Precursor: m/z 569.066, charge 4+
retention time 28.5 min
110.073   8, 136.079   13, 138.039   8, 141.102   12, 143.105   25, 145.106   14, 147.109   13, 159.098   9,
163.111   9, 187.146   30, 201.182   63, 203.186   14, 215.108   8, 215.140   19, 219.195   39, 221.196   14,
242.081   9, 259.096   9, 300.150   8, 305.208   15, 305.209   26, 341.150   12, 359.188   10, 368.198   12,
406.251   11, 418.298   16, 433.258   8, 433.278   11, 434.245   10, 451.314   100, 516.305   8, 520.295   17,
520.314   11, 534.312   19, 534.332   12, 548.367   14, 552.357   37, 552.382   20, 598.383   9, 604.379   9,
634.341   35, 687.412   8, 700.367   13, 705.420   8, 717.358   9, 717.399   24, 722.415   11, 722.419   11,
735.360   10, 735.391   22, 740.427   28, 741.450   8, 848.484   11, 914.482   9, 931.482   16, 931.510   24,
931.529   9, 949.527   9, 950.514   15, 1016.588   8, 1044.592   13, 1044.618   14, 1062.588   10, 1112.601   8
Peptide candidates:
- [+304.2054]-TNNTLTIVDSGIGMTK[+304.2054] [very high]
Mods: an iTRAQ 8-plex tag on the N-terminus and an iTRAQ 8-plex tag on K16
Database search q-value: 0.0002
Peak identities: 451.31 (y1), 552.36 (y2), 740.43 (y4), 1112.60 (y8), 520.30 (b2), 634.34 (b3), 735.39 (b4), 848.48 (b5), 949.53 (b6), 722.42 (y4-H2O), 931.51 (b6-H2O), 1044.59 (b7-H2O), 305.21 (whole tag)

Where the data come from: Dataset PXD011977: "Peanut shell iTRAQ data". Source species: Arachis hypogaea. Conditions of this sample: run type: fraction series; material: shell; extract: high-pH reversed-phase peptide fraction; itraq channels: mixed treatment conditions. Protein cleavage by trypsin. Measured on TripleTOF 5600.